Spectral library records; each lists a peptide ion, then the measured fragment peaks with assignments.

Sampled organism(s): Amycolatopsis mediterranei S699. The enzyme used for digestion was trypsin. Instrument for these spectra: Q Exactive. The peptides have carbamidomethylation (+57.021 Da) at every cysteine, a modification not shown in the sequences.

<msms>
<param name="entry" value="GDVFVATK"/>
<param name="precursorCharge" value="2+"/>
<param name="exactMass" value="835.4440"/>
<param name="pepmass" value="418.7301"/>
<mz_values>70.066 71.086 72.081 84.045 84.081 85.102 86.097 101.071 110.071 120.080 127.050 129.102 136.076 145.061 147.113 149.023 154.086 159.091 173.056 175.119 177.102 178.053 187.106 197.129 207.998 210.026 219.148 242.659 247.142 248.159 249.159 272.123 288.192 319.199 321.649 379.252 414.689 432.255 463.225 499.744 504.290 560.312 562.288 565.332 664.397</mz_values>
<intensity_values>10 11 100 15 12 4 31 5 3 17 14 13 27 9 8 12 13 3 11 5 10 15 4 10 15 5 12 4 13 11 12 3 4 19 5 3 3 5 10 4 4 14 3 26 3</intensity_values>
<label>"" "" "imm(V)" "" "imm(K-NH3)" "" "" "" "" "imm(F)" "" "y1-H2O" "" "a2" "y1" "" "" "" "b2" "" "" "" "" "" "" "" "" "" "" "y2" "" "b3" "" "y3" "" "" "" "" "" "" "" "" "" "y5" "y6"</label>
</msms>
Conf.: 0.99